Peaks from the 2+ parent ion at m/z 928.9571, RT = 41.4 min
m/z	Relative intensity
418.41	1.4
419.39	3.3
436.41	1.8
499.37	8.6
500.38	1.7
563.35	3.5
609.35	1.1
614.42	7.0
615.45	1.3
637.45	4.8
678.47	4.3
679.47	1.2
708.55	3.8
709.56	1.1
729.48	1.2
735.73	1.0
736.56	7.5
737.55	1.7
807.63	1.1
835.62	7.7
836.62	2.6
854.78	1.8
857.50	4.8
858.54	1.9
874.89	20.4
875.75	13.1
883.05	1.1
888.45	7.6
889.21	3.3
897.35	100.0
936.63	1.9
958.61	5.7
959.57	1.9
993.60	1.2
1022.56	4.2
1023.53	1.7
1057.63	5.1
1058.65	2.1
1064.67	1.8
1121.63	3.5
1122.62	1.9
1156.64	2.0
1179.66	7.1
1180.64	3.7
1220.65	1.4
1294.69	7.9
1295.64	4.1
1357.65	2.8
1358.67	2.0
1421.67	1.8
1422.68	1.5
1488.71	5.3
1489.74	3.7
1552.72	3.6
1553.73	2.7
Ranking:
#1 [iTRAQ8plex]-NW[Dioxidation]VVTGADDM[Oxidation]QIR	0.90
Formula: C71[13C]7H125N22[15N]O27S | Error: -2.4 ppm | Matched intensity: 28% | Protein: Coatomer subunit beta' (Copb2, O35142) | Precursor neutral mass: 1855.900 Da
Annotated peaks: y_4 = 563.35, y_5 = 678.47, y_9 = 1022.56, y_10 = 1121.63, b_1 = 419.39, b_2 = 637.45, b_3 = 736.56, b_4 = 835.62, b_5 = 936.63, b_6 = 993.60, b_7 = 1064.67, b_8 = 1179.66, b_9 = 1294.69, b_11-NH3 = 1552.72, a_3 = 708.55, y_5 isotope = 679.47, b_3 isotope = 737.55, b_4 isotope = 836.62, y_9 isotope = 1023.53, y_10 isotope = 1122.62, b_8 isotope = 1180.64, b_9 isotope = 1295.64, b_11-NH3 isotope = 1553.73

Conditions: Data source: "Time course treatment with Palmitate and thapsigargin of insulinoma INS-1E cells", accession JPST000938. Source species: Rattus rattus. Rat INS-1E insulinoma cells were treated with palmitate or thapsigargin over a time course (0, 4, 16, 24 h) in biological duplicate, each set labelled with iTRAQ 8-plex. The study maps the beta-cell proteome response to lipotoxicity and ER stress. The digesting enzyme was trypsin. Recorded with CID fragmentation (instrument: LTQ Orbitrap Velos). Fragment m/z values are accurate only to about 0.5.